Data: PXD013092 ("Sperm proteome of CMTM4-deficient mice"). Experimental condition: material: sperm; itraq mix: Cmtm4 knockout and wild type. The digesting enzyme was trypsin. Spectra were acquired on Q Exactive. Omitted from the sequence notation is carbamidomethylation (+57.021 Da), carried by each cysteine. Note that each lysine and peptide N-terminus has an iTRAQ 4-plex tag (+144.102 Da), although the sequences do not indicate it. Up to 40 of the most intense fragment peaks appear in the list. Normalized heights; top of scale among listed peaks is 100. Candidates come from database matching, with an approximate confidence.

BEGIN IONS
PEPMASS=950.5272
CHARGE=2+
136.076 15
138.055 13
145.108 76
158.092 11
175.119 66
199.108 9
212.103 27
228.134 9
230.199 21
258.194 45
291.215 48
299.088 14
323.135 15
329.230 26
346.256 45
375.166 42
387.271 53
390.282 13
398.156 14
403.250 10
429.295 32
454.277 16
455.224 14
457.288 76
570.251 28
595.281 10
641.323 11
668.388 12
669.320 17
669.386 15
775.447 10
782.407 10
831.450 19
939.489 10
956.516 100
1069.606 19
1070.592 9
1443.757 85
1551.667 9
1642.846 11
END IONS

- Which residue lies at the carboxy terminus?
  Arginine, symbol R.

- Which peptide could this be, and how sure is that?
  IAQPNYIPTQQDVLR
Certainty: confident, 99%
Also possible: none found

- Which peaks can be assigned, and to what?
  956.516 y8; 1443.757 y12; 457.288 b3; 145.108 tag ion; 175.119 y1; 387.271 y3; 258.194 b1; 375.166 int. PNY; 429.295 a3; 570.251 int. PTQQD; 212.103 int. PN; 329.230 b2; 230.199 a1; 1069.606 y9; 831.450 b6; 669.320 int. PTQQDV; 136.076 imm. Y; 455.224 int. PTQQ; 668.388 b5; 158.092 y1-NH3; 1642.846 y14; 939.489 y8-NH3; 199.108 int. PT

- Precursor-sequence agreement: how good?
  Theory gives m/z 950.5241; the error is then +3.3 ppm.

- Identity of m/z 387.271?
  The annotation at m/z 387.271 is y3, which stands for the last 3 residues (VLR), charge 1+.

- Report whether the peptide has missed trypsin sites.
  No site was missed.

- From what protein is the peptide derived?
  Guanine nucleotide-binding protein G(i) subunit alpha-1 (Gnai1, B2RSH2), residues 162 to 176.